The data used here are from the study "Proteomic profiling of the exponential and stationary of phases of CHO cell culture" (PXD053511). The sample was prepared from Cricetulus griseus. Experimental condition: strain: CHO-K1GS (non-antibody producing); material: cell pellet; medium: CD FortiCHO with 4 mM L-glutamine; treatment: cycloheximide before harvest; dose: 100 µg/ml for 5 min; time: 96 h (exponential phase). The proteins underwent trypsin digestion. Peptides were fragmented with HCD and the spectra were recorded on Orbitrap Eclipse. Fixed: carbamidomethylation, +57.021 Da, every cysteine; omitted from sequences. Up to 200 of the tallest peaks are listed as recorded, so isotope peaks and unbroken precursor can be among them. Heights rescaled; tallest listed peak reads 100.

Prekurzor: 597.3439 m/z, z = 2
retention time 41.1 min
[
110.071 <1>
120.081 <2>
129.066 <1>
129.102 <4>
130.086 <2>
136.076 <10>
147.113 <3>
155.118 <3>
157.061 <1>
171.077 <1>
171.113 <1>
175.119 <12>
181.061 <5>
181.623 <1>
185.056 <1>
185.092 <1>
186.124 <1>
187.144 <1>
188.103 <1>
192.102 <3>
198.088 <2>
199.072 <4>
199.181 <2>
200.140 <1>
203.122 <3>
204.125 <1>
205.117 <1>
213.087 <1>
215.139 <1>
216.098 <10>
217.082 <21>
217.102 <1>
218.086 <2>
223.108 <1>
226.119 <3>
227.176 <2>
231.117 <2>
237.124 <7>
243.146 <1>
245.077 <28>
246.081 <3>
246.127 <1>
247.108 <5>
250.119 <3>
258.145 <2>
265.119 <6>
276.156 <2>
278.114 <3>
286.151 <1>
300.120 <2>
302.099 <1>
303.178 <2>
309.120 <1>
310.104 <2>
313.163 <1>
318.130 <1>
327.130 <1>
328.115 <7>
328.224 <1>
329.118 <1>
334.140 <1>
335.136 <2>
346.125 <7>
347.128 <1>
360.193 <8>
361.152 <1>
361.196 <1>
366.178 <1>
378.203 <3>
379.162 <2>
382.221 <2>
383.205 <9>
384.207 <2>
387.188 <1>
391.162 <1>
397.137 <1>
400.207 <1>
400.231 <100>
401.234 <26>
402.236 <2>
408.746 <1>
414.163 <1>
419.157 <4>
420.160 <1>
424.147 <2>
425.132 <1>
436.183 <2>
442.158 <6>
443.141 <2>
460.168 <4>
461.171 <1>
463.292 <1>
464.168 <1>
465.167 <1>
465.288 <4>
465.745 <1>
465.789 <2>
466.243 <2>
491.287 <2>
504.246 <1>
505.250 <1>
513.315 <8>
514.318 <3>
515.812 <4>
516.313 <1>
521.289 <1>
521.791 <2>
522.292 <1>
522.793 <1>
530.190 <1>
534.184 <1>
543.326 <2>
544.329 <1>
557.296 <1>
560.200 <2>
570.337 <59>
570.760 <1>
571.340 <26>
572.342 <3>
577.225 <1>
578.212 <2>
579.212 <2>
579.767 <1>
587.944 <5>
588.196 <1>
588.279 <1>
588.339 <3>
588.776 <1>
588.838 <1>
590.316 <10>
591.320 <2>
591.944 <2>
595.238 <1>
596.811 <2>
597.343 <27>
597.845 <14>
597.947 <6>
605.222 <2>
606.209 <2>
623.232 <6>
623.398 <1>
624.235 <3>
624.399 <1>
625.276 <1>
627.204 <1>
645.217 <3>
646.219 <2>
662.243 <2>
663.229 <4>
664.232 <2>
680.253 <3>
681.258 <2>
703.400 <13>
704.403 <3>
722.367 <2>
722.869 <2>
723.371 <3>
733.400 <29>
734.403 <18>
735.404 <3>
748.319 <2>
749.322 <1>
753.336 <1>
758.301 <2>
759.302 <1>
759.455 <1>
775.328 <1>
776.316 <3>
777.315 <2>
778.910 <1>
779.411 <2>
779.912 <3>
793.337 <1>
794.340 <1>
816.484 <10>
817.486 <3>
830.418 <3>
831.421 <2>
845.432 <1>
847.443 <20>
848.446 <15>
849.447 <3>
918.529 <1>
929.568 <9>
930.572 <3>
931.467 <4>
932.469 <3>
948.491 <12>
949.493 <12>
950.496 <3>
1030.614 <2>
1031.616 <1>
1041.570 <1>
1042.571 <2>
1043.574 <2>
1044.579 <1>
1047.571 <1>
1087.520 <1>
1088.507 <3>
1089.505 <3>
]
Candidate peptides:
#1 YTLLLGKEEK [confident, 99%]
Molecular formula: C55H92N12O17
Mass error: +2.4 ppm
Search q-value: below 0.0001
Source protein: Nucleolar protein 11 isoform X5 (Nol11, A0A9J7GB79)
Protein positions: 201-210
Species: Cricetulus griseus
Observed mass: 1192.673 Da
Stretches of unproven order: G6-E8
Marked peaks:
147.11  y1 +K
276.16  y2 +E
590.32  y5 +GKE
703.40  y6 +L
816.48  y7 +L
408.75  y7++
929.57  y8 +L
465.29  y8++
1030.61  y9 +T
515.81  y9++
265.12  b2 +YT
378.20  b3 +L
491.29  b4 +L
918.53  b8
1047.57  b9 +E
129.10  y1-H2O
130.09  y1-NH3
258.15  y2-H2O
387.19  y3-H2O
400.23  y7-NH3++
247.11  b2-H2O
360.19  b3-H2O
237.12  a2
463.29  a4
588.34  p-H2O++
597.34  p++
328.22  internal TLL
136.08  Imm-Y
361.20  b3-H2O isotope
465.79  y8++ isotope
516.31  y9++ isotope
588.84  p-H2O++ isotope
591.32  y5 isotope
597.85  p++ isotope
704.40  y6 isotope
817.49  y7 isotope
930.57  y8 isotope
1031.62  y9 isotope
Further peaks fit a co-eluting peptide: DETNYGIPQR, 2+, precursor 596.78. Ions: y1 175.12, b2 245.08, y2 303.18, b3 346.13, b4 460.17, y4 513.32, y5 570.34, b5 623.23, b6 680.25, y6 733.40, b7 793.34, y7 847.44, y8 948.49